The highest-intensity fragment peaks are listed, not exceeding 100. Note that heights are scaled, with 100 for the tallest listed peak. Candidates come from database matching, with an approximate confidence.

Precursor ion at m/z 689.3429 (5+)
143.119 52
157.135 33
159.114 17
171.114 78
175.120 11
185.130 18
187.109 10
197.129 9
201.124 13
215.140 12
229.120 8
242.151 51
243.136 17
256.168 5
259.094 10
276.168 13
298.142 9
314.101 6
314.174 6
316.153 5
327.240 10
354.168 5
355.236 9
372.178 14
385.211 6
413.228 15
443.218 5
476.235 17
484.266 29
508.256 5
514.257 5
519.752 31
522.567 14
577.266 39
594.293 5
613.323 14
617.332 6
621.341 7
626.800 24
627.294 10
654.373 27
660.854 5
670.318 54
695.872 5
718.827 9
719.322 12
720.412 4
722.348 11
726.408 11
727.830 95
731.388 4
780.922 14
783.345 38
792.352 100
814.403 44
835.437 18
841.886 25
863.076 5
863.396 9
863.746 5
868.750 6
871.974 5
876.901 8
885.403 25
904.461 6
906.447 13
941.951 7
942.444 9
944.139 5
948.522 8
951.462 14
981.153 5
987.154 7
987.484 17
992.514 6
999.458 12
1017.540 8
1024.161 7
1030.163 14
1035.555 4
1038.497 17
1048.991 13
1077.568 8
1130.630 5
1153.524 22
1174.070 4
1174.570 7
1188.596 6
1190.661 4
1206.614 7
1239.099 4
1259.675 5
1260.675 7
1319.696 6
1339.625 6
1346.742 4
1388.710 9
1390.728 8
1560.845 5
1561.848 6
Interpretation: VAALEELLQEHIVDLSVEDSVDSHC(+57.02)GIAHTR, 0.99
PTMs: carbamidomethylation on C25 | Molecular formula: C146H236N42O52S | Matched intensity: 84% | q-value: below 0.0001 | Source protein: glutamine--fructose-6-phosphate transaminase (isomerizing) (LOC113492741, A0A7E5VD55) | Position in protein: 59-89 | Organism: Trichoplusia ni | Residues whose order the peaks leave open: V1-A2, Q9-E10, G26-I27
Assigned peaks:
143.119 a2
157.135 internal-AL-CO
159.114 internal-SV-CO
171.114 b2
175.120 y1
185.130 internal-AL
187.109 internal-SV
201.124 internal-LS
215.140 internal-LE-CO
229.120 internal-DL
242.151 b3
243.136 internal-LE
256.168 internal-AAL
259.094 internal-EE
276.168 y2
298.142 internal-DLS-H2O
314.174 internal-ALE
316.153 internal-DLS
327.240 a4
354.168 internal-LEE-H2O
355.236 b4
372.178 internal-LEE
385.211 internal-AALE
413.228 y3
443.218 internal-ALEE
476.235 y8^2
484.266 y4
508.256 internal-LQEH
519.752 y9^2
577.266 y10^2
613.323 b6
617.332 b11^2
626.800 y11^2
654.373 y6
670.318 y12^2
718.827 y13-H2O^2
719.322 y13-NH3^2
726.408 b7
727.830 y13^2
780.922 b14^2
783.345 y14-H2O^2
792.352 y14^2
814.403 y7
841.886 y15^2
868.750 y23^3
871.974 b16-H2O^2
885.403 y16^2
906.447 y24^3
941.951 y17^2
942.444 y17^2 iso1
944.139 y25^3
951.462 y8
987.154 b27^3
987.484 b27^3 iso1
999.458 y18^2
1030.163 y27^3
1038.497 y9
1048.991 y19^2
1153.524 y10
1174.070 y21^2
1174.570 y21^2 iso1
1339.625 y12
1346.742 b12
1560.845 b14
1561.848 b14 iso1

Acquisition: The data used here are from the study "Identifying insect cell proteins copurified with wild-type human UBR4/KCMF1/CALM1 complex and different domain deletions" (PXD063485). Sample: Trichoplusia ni. The sample: strain: High Five cells; material: purified recombinant human UBR4/KCMF1/CALM1 complex with copurified insect proteins; extract: HisTrap affinity and size-exclusion purification. The peptides come from proteins digested with trypsin. Acquired on Orbitrap Exploris 480 with HCD.